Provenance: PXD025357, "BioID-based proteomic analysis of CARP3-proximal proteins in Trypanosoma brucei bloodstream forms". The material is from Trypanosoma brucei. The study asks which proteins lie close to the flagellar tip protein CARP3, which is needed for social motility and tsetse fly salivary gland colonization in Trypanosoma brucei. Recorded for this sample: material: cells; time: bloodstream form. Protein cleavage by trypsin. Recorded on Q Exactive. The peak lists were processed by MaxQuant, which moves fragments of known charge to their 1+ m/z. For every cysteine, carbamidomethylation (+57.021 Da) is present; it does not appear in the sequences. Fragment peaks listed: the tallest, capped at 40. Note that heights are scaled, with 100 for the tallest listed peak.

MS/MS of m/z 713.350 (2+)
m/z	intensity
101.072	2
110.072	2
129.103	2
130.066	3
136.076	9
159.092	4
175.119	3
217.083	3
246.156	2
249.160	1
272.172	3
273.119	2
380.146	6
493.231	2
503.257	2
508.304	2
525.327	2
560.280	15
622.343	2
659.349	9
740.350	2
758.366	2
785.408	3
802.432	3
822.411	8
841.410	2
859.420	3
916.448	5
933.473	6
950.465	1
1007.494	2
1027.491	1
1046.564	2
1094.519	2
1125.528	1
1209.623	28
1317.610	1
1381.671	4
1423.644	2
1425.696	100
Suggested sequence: TDYIMYNPRPR (confidence 0.99)
Mods: none
Chemical formula: C63H96N18O18S
Share of listed intensity explained: 70%
Observed mass: 1424.685 Da
Stretches of unproven order: T1-D2, Y6-N7, P8-R9
Ion assignments: 1425.696 = precursor, 1209.623 = y9, 136.076 = Imm-Y, 380.146 = b3, 933.473 = y7, 916.448 = y7-NH3, 785.408 = y6-NH3, 802.432 = y6, 175.119 = y1, 217.083 = b2, 272.172 = y2, 525.327 = y4, 508.304 = y4-NH3, 493.231 = b4, 622.343 = y5-NH3, 1046.564 = y8